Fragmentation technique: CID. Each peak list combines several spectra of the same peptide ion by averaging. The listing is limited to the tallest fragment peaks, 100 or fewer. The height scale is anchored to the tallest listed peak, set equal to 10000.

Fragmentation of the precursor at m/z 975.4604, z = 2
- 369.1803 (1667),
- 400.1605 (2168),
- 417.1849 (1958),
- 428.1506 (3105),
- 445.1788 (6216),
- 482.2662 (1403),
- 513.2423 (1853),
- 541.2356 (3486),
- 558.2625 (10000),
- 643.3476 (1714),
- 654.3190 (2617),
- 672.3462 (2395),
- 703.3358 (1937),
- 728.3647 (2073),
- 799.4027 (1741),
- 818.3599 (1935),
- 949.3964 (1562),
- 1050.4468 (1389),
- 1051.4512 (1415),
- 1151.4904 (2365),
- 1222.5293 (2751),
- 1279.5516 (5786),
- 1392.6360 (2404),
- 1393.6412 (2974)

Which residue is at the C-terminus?
K = lysine.

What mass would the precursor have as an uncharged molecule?
The m/z less the proton mass (1.00728), all multiplied by 2, is 1948.906 Da.

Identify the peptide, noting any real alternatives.
GANMAIIGATTMDFDFFK
How sure: firm

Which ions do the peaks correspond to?
m/z 703.3358: y5
m/z 818.3599: y6 +D
m/z 949.3964: y7 +M
m/z 1050.4468: y8 +T
m/z 1151.4904: y9 +T
m/z 1222.5293: y10 +A
m/z 1279.5516: y11 +G
m/z 1392.6360: y12 +I
m/z 445.1788: b5
m/z 558.2625: b6 +I
m/z 728.3647: b8 +IG
m/z 799.4027: b9 +A
m/z 428.1506: b5-NH3
m/z 541.2356: b6-NH3
m/z 654.3190: b7-NH3
m/z 417.1849: a5
m/z 1051.4512: y8 M+1
m/z 1393.6412: y12 M+1

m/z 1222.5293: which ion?
m/z 1222.5293 is y10: the last 10 residues (ATTMDFDFFK), charge 1+.

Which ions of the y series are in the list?
y5, y6, y7, y8, y9, y10, y11 and y12.